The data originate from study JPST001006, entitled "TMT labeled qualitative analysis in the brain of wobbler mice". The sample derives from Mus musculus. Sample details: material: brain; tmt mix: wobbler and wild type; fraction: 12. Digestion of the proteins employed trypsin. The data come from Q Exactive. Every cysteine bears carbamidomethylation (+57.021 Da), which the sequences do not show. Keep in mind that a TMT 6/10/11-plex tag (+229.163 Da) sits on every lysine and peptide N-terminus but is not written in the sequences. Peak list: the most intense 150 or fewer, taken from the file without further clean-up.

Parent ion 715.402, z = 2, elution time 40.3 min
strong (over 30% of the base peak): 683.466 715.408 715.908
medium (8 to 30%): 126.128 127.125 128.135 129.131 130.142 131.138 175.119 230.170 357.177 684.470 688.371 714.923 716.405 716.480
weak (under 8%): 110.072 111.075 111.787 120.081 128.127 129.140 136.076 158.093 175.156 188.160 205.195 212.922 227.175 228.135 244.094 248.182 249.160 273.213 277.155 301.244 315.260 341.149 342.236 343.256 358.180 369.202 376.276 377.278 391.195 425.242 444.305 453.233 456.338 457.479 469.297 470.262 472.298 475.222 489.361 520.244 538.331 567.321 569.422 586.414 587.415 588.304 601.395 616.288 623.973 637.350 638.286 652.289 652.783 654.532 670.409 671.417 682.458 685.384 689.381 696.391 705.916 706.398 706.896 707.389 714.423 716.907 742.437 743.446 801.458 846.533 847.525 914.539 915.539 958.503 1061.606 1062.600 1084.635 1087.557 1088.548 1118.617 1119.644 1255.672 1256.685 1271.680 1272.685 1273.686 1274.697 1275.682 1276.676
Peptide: LETDILFGHR [high, 99%]
PTMs: only the fixed ones | Molecular formula: C62[13C]4H105N16[15N]O18 | Calculated mass: 1428.7928 Da | Explained intensity: 62% | Backbone bonds with an ion: 8 of 9 | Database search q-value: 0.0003 | Neutral mass: 1428.789 Da
Peak identities: 175.119 y1, 369.202 y3, 742.437 y6, 958.503 y8, 1087.557 y9, 343.256 b1, 472.298 b2, 688.371 b4, 801.458 b5, 914.539 b6, 1061.606 b7, 1118.617 b8, 1255.672 b9, 158.093 y1-NH3, 315.260 a1, 444.305 a2, 706.398 p-H2O(2+), 715.408 p(2+), 110.072 H immonium, 120.081 F immonium, 230.170 whole tag, 126.128 reporter, 127.125 reporter, 128.127 reporter, 128.135 reporter, 129.131 reporter, 129.140 reporter, 130.142 reporter, 131.138 reporter, 111.075 H immonium 13C, 689.381 b4 13C, 706.896 p-H2O(2+) 13C, 715.908 p(2+) 13C, 716.405 p(2+) 13C2, 716.907 p(2+) 13C3, 743.446 y6 13C, 915.539 b6 13C, 1062.600 b7 13C, 1256.685 b9 13C